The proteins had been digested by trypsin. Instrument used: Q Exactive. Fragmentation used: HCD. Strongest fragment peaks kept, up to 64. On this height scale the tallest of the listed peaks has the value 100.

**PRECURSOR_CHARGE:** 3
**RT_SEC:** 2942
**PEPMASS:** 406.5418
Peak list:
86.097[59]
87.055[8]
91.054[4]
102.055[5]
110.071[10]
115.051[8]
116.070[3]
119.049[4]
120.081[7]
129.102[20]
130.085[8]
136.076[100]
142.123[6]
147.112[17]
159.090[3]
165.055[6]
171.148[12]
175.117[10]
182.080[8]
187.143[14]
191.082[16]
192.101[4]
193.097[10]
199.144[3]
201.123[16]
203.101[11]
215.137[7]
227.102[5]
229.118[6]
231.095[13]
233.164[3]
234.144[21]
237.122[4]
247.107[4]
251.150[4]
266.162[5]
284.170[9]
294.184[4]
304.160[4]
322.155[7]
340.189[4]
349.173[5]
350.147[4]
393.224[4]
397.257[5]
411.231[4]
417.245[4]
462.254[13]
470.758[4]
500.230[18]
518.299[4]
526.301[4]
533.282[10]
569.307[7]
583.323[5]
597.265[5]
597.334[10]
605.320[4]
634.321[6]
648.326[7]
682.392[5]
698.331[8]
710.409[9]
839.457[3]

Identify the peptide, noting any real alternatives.
GGYTEIAELHK (prob. 0.99)

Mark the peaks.
- y1, 147.112
- y2, 284.170
- y3, 397.257
- y4, 526.301
- y5, 597.334
- y6, 710.409
- y7, 839.457
- y8++, 470.758
- b2, 115.051
- y1-H2O, 129.102
- y1-NH3, 130.085
- y2-H2O, 266.162
- y7-H2O++, 411.231
- y8-NH3++, 462.254
- a2, 87.055
- int TE-CO, 203.101
- int TE, 231.095
- int LH, 251.150
- imm L/I, 86.097
- imm E, 102.055
- imm H, 110.071
- imm Y, 136.076

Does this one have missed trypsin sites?
None.

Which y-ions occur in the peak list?
y1, y2, y3, y4, y5, y6, y7 and y8.